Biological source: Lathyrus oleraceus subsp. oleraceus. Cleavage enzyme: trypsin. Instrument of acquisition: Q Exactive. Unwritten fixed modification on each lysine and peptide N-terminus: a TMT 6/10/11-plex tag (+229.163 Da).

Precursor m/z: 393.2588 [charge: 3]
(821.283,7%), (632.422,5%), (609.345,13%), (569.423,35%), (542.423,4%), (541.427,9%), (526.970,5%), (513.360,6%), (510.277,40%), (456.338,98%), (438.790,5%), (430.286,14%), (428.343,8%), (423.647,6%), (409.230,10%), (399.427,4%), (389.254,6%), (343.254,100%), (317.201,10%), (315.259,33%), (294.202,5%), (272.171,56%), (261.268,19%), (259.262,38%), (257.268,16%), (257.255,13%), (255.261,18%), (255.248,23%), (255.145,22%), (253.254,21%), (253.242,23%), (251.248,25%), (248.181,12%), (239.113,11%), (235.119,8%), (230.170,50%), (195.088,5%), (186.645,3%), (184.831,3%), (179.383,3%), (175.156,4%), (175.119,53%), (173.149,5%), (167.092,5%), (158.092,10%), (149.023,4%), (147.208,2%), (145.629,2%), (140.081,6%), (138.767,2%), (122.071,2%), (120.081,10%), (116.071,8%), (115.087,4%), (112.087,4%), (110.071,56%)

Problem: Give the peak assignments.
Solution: [(343.254, "b1"), (456.338, "b2"), (272.171, "y2"), (110.071, "immonium H"), (175.119, "y1"), (230.170, "whole tag"), (510.277, "y4"), (569.423, "b3"), (315.259, "a1"), (255.145, "y2-17"), (609.345, "y5"), (239.113, "internal TH"), (409.230, "y3"), (158.092, "y1-17"), (541.427, "a3"), (428.343, "a2"), (235.119, "internal HP"), (112.087, "immonium R-17")]

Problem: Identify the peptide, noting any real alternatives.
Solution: IILVTHPR
Certainty: 99%

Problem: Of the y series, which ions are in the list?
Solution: y1, y2, y3, y4 and y5.

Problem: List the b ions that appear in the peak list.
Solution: b1, b2 and b3.

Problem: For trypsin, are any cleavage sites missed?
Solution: No missed cleavages.

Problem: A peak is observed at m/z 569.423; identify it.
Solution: Peak at m/z 569.423, assigned b3: the first 3 residues (IIL), charge 1+.